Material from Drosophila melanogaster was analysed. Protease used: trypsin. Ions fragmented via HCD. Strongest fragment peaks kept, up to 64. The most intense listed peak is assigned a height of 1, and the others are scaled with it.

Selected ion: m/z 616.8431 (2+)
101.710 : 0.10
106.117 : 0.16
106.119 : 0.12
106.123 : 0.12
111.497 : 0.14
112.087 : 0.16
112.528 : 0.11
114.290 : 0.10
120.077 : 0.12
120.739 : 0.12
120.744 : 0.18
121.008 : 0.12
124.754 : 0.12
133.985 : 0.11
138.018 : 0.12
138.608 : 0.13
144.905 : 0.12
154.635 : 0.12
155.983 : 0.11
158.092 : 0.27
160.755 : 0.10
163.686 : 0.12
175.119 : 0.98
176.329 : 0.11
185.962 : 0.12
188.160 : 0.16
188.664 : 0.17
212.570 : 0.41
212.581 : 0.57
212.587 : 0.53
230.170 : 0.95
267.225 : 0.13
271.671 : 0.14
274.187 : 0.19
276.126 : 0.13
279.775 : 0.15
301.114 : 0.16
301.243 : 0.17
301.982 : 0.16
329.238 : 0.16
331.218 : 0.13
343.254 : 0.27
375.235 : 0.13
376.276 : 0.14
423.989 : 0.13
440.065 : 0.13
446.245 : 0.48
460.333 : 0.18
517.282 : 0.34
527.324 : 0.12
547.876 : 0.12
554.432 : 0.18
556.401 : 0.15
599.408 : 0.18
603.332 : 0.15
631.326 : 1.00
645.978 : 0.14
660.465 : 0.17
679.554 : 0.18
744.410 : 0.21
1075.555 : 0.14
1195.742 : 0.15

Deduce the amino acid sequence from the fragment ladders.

A neutral mass of 1231.672 Da follows from the precursor at m/z 616.8431 with charge 2+.

y ladder, starting at 19.018 for water plus a proton, read from the C-terminus:
y1 175.119: +156.101 = R
y2 274.187: +99.068 = V
y3 375.235: +101.048 = T
From the end of the y ladder to the whole peptide (MH+): 857.44 = a stretch that the mass alone does not identify

b series | from N-terminus | start H+ (1.007):
b1 331.218: +330.211 = T with the terminal +229.16
b2 446.245: +115.027 = D
b3 517.282: +71.037 = A
b4 631.326: +114.044 = N
b5 744.410: +113.084 = L/I

Between the cleavages of b 744.410 and y 375.235, by the precursor mass: 114.04 = N

The matched peptide is [+229.1629]-TDANINTVR, calculated mass 1231.672 Da. The steps do not tell L from I, so the letters chosen there are not shown by the ladders.

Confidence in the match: near certain, 99%
Identified fragments: R-NH3 immonium 112.087, y1-NH3 158.092, y1 175.119, whole tag 230.170, y2 274.187, int DAN 301.114, b1 331.218, y3 375.235, b2 446.245, b3 517.282, a4 603.332, b4 631.326, b5 744.410